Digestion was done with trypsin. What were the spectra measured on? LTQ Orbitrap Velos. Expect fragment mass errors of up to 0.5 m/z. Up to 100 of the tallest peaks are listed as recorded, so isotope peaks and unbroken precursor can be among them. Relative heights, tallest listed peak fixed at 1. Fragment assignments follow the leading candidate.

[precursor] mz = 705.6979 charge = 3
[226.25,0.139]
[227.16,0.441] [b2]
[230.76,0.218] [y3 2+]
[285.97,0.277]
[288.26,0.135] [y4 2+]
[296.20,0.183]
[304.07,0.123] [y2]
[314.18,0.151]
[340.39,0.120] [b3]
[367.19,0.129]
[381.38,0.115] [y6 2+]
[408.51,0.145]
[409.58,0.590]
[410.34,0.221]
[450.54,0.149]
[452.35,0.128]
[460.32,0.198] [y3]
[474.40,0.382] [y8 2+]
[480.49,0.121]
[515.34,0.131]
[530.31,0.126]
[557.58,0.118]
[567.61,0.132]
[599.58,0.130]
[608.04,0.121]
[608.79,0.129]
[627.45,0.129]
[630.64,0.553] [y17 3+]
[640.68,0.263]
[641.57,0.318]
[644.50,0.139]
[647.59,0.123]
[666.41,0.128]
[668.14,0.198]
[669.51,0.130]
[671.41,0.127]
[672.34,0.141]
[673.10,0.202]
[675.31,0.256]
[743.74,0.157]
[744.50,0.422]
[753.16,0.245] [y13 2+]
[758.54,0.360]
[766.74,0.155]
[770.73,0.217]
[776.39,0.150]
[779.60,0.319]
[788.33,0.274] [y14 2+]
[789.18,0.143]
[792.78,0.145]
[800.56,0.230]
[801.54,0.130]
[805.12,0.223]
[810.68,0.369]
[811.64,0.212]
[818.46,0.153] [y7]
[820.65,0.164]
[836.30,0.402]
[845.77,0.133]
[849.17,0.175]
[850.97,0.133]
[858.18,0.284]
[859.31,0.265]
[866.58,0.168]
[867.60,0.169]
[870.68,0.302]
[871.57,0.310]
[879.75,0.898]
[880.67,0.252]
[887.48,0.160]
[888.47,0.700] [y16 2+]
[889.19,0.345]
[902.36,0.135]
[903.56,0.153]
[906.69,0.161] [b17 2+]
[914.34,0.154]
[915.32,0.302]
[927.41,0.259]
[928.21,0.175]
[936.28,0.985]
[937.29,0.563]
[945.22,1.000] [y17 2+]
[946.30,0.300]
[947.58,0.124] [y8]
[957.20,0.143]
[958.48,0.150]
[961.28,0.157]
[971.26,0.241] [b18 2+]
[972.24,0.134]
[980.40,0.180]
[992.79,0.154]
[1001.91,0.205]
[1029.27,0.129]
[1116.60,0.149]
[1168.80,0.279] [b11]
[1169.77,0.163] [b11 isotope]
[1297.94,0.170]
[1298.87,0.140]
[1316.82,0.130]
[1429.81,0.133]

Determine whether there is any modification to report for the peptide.
No, there is none to report.

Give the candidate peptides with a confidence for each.
ILISLATGNREEGGEDRER
How sure: secure

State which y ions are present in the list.
y2, y3, y4, y6, y7, y8, y13, y14, y16 and y17.